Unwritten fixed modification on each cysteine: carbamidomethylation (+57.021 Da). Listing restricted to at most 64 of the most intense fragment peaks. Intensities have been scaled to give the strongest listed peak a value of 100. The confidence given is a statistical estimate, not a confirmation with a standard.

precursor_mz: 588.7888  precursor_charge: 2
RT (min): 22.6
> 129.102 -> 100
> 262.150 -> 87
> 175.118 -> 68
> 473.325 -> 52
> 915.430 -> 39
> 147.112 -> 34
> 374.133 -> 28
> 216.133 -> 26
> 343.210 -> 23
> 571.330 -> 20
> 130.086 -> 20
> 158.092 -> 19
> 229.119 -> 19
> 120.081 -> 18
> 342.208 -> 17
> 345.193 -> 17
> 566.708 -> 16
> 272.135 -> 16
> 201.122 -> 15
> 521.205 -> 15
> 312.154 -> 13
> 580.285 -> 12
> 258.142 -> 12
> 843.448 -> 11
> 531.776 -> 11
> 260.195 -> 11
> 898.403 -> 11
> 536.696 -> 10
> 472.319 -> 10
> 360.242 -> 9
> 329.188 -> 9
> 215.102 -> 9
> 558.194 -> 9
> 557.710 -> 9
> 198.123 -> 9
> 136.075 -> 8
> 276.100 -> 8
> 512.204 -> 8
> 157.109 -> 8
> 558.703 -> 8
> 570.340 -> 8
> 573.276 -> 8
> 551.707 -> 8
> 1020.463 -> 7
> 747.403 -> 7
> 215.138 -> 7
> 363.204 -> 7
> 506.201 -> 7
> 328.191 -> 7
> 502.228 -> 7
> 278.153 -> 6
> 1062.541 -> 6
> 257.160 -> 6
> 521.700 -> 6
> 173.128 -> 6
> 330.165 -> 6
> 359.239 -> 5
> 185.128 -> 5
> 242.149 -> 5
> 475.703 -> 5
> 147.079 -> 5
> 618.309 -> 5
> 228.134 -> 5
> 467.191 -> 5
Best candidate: RWTEINDSR, firm
Modified residues: none
Elemental formula: C49H77N17O17
Theoretical neutral mass: 1175.5683 Da
Mass error: -4.5 ppm
Protein's organism: Mus musculus
Measured neutral mass: 1175.563 Da
Order not fixed by the main ion series: W2-E4, I5-D7
Fragment assignments: 175.12 is y1, 262.15 is y2, 1020.46 is y8, 573.28 is b4, 915.43 is b7, 157.11 is y1-H2O, 158.09 is y1-NH3, 502.23 is y8-NH3++, 898.40 is b7-NH3

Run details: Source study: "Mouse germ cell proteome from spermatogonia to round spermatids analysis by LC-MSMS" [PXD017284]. The sample material stems from Mus musculus. Recorded for this sample: material: male germ cells; fraction: fraction 1. Enzymatic digestion was performed using trypsin. Data were collected with HCD fragmentation on Q Exactive HF.